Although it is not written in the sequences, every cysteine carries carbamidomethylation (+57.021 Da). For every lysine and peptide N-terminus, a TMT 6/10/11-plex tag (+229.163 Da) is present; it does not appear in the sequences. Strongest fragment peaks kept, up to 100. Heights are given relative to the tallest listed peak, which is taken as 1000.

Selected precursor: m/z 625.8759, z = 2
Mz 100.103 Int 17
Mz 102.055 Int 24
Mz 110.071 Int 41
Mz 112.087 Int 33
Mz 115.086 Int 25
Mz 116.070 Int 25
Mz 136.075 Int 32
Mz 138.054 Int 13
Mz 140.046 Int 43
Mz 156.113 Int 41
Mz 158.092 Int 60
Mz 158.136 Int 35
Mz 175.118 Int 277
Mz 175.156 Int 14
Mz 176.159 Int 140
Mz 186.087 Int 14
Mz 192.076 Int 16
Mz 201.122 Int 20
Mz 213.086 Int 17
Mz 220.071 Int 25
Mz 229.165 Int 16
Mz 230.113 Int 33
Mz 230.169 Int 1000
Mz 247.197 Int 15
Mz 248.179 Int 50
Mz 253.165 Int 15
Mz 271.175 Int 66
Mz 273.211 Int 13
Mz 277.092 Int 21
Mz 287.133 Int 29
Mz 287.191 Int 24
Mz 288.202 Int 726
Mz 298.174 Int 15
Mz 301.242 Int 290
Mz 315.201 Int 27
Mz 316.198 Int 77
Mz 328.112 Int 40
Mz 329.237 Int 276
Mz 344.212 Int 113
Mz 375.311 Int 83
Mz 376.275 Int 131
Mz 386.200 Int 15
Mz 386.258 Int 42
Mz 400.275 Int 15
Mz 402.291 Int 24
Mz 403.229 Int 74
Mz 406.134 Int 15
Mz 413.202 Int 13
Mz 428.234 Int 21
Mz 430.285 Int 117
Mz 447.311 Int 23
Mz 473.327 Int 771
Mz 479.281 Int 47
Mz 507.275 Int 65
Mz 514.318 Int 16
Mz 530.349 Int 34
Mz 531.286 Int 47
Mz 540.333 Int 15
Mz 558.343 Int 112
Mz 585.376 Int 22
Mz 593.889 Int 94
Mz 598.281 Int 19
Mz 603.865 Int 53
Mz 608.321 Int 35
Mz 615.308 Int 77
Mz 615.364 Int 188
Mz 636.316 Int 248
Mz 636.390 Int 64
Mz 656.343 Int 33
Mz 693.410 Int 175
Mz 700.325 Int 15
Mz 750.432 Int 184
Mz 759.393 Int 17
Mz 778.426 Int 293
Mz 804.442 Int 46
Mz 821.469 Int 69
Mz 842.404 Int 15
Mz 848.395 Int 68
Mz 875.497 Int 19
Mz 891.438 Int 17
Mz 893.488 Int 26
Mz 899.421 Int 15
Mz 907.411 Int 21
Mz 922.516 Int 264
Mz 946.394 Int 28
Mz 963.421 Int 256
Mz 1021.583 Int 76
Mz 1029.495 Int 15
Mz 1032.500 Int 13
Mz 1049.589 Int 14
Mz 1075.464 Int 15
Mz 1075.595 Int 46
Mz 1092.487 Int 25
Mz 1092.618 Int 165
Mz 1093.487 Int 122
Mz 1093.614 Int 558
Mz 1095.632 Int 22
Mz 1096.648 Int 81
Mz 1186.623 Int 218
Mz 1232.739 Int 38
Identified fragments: 136.075 -> imm Y, 230.169 -> whole tag, 287.133 -> internal TQG, 301.242 -> a1, 329.237 -> b1, 376.275 -> y1, 402.291 -> a2, 430.285 -> b2, 473.327 -> y2, 530.349 -> a3, 540.333 -> b3-H2O, 558.343 -> b3, 615.364 -> b4, 636.390 -> y3, 693.410 -> y4, 750.432 -> a5, 778.426 -> b5, 804.442 -> y5-NH3, 821.469 -> y5, 922.516 -> y6
Assignment: VTQGYPK
Posterior probability: 99%
Formula: C52[13C]8H97N11[15N]2O15 | Calculated monoisotopic mass: 1249.7436 Da | Precursor mass error: -5.1 ppm | Matched intensity: 45% | Bonds covered: 6 of 6

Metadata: The sample material stems from Nematostella vectensis. Experimental condition: material: decellularized mesoglea (extracellular matrix). The digesting enzyme was trypsin. Analysis was carried out on Q Exactive.